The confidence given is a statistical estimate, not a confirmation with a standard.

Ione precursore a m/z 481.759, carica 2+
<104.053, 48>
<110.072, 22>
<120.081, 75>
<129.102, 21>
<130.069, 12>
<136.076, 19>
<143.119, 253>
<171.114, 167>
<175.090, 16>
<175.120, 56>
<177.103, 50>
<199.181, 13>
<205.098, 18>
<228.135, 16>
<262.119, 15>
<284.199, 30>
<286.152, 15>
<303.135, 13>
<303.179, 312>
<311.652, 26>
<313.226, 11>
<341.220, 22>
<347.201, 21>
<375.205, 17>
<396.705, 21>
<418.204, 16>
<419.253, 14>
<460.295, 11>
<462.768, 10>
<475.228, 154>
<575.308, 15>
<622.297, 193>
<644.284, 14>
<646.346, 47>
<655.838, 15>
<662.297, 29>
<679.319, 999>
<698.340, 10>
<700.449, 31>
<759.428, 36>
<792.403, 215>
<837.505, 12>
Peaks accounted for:
ion	m/z
y1	175.120
y2	303.179
y3	418.204
y4	475.228
y5	622.297
y5++	311.652
y6	679.319
y7	792.403
y7++	396.705
b2	171.114
b3	284.199
b4	341.220
y2-NH3	286.152
y5-NH3++	303.135
y6-NH3	662.297
a2	143.119
a4	313.226
internal GF-CO	177.103
internal GF	205.098
internal GFG	262.119
internal IGFG	375.205
imm. F	120.081
Candidates, best first:
- GLIGFGDQR - 99%
Mods: none; Matched intensity: 87%; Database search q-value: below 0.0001; Neutral mass: 961.503 Da; Stretches of unproven order: G1-L2

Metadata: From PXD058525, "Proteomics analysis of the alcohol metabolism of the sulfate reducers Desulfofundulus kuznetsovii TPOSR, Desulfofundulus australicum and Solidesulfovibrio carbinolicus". Conditions of this sample: material: cells; genotype: wild type; treatment: electron donor: methanol; dose: 20 mM; medium: sulfate basal medium with cobalt and vitamin B12; time: mid-exponential phase. The proteins were cleaved with trypsin. Which instrument and fragmentation? Orbitrap Exploris 480 and HCD.